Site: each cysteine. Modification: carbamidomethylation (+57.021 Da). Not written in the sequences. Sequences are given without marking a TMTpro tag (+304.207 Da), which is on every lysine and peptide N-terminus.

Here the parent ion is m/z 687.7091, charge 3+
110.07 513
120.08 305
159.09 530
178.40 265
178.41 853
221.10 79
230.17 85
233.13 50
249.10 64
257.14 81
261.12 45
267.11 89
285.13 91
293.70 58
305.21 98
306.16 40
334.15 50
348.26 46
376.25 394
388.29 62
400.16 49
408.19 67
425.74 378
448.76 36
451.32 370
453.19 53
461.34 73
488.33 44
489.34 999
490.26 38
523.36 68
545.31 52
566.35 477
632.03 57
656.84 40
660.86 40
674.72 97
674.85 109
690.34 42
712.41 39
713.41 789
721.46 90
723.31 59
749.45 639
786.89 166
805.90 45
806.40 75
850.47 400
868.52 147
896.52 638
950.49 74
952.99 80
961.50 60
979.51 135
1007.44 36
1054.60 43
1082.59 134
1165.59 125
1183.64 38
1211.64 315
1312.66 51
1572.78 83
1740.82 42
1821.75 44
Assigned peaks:
mz,ion
489.34,b2
713.41,y3
749.45,b4
896.52,b5
159.09,imm W
110.07,imm H
566.35,y2
850.47,y4
376.25,b1
425.74,y4++
451.32,y1
1211.64,b7
120.08,imm F
786.89,y9++
868.52,a5
979.51,y5
1082.59,b6
1165.59,y6
674.85,b8++
305.21,intact tag
285.13,HF internal
721.46,a4
267.11,EH internal
1572.78,y9
257.14,HF-CO internal
806.40,b10++ M+1
461.34,a2
408.19,PYF internal
249.10,EH-H2O internal
961.50,y5-H2O
723.31,PYFWE internal
453.19,WEH internal
1312.66,y7
233.13,PY-CO internal
334.15,FW internal
400.16,HFD internal
348.26,a1
261.12,PY internal
805.90,b10++
1054.60,a6
306.16,FW-CO internal
656.84,y7++
490.26,y5++
1183.64,a7
Assignment: ALPYFWEHFDK
Probability: 99%
Alternatives: none
Calculated mass: 2060.1017 Da
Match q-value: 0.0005
Taxon: Homo sapiens
Neutral mass: 2060.105 Da
Specificity: one end was not made by the enzyme
Residues whose order the peaks leave open: P3-Y4

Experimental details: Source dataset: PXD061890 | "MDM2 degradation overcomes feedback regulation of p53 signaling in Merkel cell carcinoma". The sample was sourced from Homo sapiens. The proteins had been digested by trypsin. Data were collected with HCD fragmentation on Orbitrap Fusion Lumos.